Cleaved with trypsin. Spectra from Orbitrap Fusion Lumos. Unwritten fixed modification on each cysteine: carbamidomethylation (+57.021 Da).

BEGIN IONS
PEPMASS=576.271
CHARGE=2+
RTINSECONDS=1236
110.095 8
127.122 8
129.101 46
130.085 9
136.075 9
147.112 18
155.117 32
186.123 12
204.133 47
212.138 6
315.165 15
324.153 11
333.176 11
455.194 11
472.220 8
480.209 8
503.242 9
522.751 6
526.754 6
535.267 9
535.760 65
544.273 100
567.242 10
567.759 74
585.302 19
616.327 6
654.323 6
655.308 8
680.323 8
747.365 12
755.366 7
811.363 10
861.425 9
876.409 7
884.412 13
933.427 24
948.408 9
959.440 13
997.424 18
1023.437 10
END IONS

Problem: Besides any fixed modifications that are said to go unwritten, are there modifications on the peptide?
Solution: Yes, it has an acetaldehyde adduct on the N-terminus and oxidation on M7.

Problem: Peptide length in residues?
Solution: It contains 10 residues.

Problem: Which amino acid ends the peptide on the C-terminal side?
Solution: The residue is lysine (K).

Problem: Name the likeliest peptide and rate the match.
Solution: (+26.02)-KGEMLSM(+15.99)EGK
Conf.: 90%
Runners-up: none

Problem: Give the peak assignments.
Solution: a1 127.122, y1-H2O 129.101, y1-NH3 130.085, y1 147.112, b1 155.117, y2-H2O 186.123, y2 204.133, b2 212.138, y3-H2O 315.165, b3-NH3 324.153, y3 333.176, b4-NH3 455.194, b4 472.220, y4 480.209, y5-CH4SO 503.242, p-CH4SO++ 544.273, y5 567.242, p-NH3++ 567.759, b5 585.302, y6-CH4SO 616.327, b6-H2O 654.323, b6-NH3 655.308, y6 680.323, y7-CH4SO 747.365, b7-CH4SO 755.366, y7 811.363, y8-CH4SO 876.409, b8-CH4SO 884.412, y9-CH4SO 933.427, b8 948.408, y9 997.424

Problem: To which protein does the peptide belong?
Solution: Large ribosomal subunit assembly factor BipA (bipA, A5FA32), residues 421 to 430.

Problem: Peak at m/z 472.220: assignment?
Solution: That's b4 at m/z 472.220, in other words the first 4 residues (KGEM), charge 1+.

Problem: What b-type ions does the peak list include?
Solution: b1, b2, b4, b5 and b8.

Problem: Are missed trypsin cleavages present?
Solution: 1 missed: after K1.